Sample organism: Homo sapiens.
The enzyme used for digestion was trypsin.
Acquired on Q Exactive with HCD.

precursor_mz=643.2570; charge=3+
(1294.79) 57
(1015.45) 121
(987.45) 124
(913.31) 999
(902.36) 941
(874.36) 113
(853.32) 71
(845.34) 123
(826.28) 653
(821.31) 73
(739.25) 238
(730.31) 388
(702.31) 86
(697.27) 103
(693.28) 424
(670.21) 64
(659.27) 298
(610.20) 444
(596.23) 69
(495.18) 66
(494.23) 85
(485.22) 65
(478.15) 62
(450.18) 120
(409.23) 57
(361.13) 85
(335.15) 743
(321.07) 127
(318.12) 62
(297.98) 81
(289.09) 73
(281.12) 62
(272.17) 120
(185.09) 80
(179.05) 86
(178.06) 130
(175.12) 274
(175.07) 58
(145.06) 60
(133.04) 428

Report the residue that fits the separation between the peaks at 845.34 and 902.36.
The observed gap, 57.02, agrees with the residue mass of glycine (G), 57.02.

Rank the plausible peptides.
GSDRDGAADGLSSEC(+57.02)DC(+57.02)R
Assignment confidence: 99%

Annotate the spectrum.
immonium C(cam) 133.04, b2 145.06, int. SS 175.07, y1 175.12, y2-NH3 318.12, y2 335.15, y5-H2O²⁺ 361.13, y3 450.18, y4 610.20, b7 659.27, a8 702.31, b8 730.31, y5 739.25, y6 826.28, b9 845.34, a10 874.36, b10 902.36, y7 913.31, a11 987.45, b11 1015.45